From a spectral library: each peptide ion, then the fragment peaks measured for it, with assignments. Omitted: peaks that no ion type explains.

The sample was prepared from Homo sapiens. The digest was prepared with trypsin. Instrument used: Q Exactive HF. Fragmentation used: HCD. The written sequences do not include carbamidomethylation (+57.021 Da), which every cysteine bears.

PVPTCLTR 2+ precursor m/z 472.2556
169.134 76 a2+
171.113 6 PT-CO internal
175.119 9 y1+
197.129 19 b2+
199.108 5 PT internal
374.195 30 y6++
549.281 14 y4+
650.329 19 y5+
730.356 4 y6-NH3+
747.381 100 y6+
Match probability: 0.98

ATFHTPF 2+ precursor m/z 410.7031
120.081 100 Imm-F
145.097 48 a2+
166.087 9 y1+
173.092 23 b2+
263.139 36 y2+
364.187 18 y3+
368.172 17 TFH-H2O internal
386.182 56 TFH internal
483.236 13 y4-H2O+
487.230 21 TFHT internal
558.267 11 b5+
630.304 15 y5-H2O+
731.350 11 y6-H2O+
Match probability: 0.95